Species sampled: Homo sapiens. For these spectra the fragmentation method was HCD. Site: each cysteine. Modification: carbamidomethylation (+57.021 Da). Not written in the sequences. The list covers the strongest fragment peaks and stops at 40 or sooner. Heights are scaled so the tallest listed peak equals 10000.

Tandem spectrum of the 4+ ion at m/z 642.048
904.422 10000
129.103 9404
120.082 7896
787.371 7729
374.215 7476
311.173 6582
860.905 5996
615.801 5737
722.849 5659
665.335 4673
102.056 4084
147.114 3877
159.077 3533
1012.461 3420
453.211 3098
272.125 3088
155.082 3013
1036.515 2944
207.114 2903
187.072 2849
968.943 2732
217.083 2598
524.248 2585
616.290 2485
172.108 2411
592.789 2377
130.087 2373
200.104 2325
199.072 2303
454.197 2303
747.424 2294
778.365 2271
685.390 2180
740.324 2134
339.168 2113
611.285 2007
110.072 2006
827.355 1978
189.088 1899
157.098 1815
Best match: QAGVDASESFEDVGHSSDAREMLK
Estimated confidence: very strong, 99%
Other possibilities: -
Chemical formula: C105H165N31O42S
Theoretical neutral mass: 2564.1449 Da
Matched intensity: 87%
Taxon: Homo sapiens
Precursor neutral mass: 2564.163 Da
Order not fixed by the main ion series: Q1-A2, G3-A6, G14-H15, S16-D18, A19-L23
Fragment annotation: 147.114: y1, 747.424: y6, 374.215: y6++, 1036.515: y9, 615.801: y11++, 665.335: y12++, 722.849: y13++, 787.371: y14++, 860.905: y15++, 904.422: y16++, 968.943: y17++, 1012.461: y18++, 200.104: b2, 129.103: y1-H2O, 130.087: y1-NH3, 778.365: y14-H2O++, 339.168: b4-NH3, 453.211: b5-H2O, 454.197: b5-NH3, 524.248: b6-H2O, 611.285: b7-H2O, 740.324: b8-H2O, 827.355: b9-H2O, 172.108: a2, 157.098: internal GV, 159.077: internal AS, 187.072: internal DA, 189.088: internal SE-CO, 199.072: internal SE-H2O, 217.083: internal SE, 272.125: internal GVD, 102.056: immonium E, 110.072: immonium H, 120.082: immonium F